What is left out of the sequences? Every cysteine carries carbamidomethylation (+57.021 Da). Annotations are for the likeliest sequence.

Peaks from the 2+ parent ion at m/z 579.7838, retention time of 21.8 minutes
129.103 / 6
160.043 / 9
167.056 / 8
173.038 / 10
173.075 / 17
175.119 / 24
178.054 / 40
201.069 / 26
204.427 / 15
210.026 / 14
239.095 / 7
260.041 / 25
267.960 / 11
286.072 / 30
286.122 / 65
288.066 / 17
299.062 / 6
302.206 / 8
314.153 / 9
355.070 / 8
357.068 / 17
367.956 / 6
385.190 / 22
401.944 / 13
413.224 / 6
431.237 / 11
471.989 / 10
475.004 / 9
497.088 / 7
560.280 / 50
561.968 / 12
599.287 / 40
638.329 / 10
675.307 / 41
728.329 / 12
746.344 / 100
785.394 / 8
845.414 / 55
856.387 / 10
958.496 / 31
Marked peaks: none made
Candidate: no peptide assigned
Precursor neutral mass: 1157.553 Da

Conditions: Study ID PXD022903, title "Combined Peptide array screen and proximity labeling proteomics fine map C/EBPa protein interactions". The specimen is from Homo sapiens. Sample details: strain: NB4; material: cells; extract: neutravidin pulldown of biotinylated proteins; method: BioID, label-free DDA, Q Exactive HF-X. The protease used was trypsin. MS/MS fragmentation: HCD.